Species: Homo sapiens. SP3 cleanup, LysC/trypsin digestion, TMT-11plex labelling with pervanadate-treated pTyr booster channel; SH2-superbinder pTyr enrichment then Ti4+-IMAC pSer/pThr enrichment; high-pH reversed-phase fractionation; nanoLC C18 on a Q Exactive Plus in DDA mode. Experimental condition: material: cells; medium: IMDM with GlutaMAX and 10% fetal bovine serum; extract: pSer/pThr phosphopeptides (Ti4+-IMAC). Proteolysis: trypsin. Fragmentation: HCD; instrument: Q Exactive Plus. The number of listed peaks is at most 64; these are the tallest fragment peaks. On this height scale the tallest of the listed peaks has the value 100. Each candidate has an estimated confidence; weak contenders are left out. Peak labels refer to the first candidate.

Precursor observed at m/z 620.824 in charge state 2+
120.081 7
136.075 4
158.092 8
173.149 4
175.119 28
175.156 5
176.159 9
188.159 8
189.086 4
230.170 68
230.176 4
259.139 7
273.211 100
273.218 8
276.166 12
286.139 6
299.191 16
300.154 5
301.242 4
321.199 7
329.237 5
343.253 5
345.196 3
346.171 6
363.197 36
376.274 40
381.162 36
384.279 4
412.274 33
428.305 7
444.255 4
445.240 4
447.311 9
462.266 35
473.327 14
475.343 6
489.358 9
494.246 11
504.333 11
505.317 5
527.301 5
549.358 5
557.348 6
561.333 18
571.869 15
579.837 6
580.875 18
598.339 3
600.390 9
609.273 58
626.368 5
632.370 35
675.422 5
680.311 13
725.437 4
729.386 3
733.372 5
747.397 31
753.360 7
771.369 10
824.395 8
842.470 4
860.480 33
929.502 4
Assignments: y1 175.12, y2 276.17, y3 363.20, y4 462.27, y5 561.33, y6 632.37, y7 747.40, y8 860.48, b1 381.16, b2 494.25, b3 609.27, b4 680.31, y1-NH3 158.09, y2-NH3 259.14, y3-NH3 346.17, y4-H2O 444.26, y4-NH3 445.24, y7-H2O 729.39, y8-H2O 842.47, internal ST 189.09, internal DAV 286.14, internal LDA 300.15, whole tag 230.17
Candidate sequences: {"(+229.16)-C(+47.98)LDAVVSTR": "90%"}
Modified residues: a TMT 6/10/11-plex tag on the N-terminus and trioxidation on C1; Elemental formula: C47[13C]4H90N13[15N]O19S; Monoisotopic mass: 1239.6332 Da; Matched intensity: 51%; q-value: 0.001; Protein: Cullin-associated NEDD8-dissociated protein 1 (CAND1, Q86VP6); Position in protein: 356-364; Species: Homo sapiens; Stretches of unproven order: none